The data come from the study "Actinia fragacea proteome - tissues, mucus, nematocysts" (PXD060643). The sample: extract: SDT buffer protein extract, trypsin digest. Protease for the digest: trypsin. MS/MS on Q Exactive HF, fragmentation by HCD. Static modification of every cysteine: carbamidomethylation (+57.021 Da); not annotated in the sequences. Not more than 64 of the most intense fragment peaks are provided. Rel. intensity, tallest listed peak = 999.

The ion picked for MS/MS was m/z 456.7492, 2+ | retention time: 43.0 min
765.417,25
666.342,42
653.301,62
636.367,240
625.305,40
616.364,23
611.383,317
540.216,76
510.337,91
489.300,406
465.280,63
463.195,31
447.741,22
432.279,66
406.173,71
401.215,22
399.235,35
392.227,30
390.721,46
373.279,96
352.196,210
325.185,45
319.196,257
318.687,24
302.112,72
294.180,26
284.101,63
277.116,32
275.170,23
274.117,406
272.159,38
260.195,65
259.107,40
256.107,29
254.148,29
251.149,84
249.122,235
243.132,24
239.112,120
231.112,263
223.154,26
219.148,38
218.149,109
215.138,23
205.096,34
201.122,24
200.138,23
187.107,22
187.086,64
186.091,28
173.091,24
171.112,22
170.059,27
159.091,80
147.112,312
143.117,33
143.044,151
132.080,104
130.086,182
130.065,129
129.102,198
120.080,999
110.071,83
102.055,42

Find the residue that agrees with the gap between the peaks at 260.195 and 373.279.
They sit 113.084 apart, and that matches leucine or isoleucine (L/I) (residue mass 113.084).

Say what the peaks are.
274.117 = a2 | 611.383 = y5 | 147.112 = y1 | 352.196 = int(THL) | 129.102 = y1-H2O | 130.086 = y1-NH3 | 373.279 = y3 | 510.337 = y4 | 110.071 = immonium H | 159.091 = immonium W | 540.216 = b4 | 302.112 = b2 | 260.195 = y2 | 465.280 = int(THLL) | 284.101 = b2-H2O | 653.301 = b5 | 390.721 = y6-NH3^2+ | 625.305 = a5 | 399.235 = y6^2+ | 447.741 = precursor-H2O^2+

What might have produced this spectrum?
1) DWTHLLK, probability 0.99

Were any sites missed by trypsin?
The peptide contains none.

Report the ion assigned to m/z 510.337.
The peak at m/z 510.337 is assigned to y4, which represents the last 4 residues (HLLK), charge 1+.